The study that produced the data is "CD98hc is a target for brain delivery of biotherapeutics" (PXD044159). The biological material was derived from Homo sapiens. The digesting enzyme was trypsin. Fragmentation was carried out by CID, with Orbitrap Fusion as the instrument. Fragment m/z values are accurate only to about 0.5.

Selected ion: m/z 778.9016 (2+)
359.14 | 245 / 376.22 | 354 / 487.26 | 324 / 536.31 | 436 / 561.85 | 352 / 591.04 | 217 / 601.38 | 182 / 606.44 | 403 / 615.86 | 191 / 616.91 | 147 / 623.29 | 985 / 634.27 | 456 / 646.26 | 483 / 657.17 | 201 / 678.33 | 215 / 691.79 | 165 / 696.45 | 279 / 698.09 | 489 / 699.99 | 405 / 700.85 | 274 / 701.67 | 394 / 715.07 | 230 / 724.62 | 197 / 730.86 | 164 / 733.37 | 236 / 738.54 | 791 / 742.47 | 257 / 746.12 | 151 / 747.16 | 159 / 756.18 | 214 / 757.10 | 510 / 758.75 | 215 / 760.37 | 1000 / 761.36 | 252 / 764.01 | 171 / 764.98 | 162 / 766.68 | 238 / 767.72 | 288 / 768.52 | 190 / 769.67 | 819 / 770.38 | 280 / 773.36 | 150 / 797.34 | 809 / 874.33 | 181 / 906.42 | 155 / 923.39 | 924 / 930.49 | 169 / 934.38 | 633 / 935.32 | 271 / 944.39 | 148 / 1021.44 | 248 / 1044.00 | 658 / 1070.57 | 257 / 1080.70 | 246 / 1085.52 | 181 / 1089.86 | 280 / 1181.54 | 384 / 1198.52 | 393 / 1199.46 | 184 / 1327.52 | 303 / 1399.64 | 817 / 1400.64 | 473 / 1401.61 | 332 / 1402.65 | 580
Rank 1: (tmt)-EQFYHSC(cam)K(tmt)
Confidence: firm, 99%
Calculated mass: 1555.7859 Da | Matched intensity: 41% | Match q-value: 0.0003 | Taxon: Homo sapiens | Measured neutral mass: 1555.789 Da
Identified fragments:
760.37,y4
623.29,y3
923.39,y5
769.67,p-H2O(2+)
797.34,b4
934.38,b5
634.27,b3
536.31,y2
1198.52,y7
1181.54,b7
376.22,y1
487.26,b2
935.32,b5+i
1070.57,y6
761.36,y4+i
1021.44,b6
359.14,b1
1199.46,y7+i
906.42,y5-NH3 or a5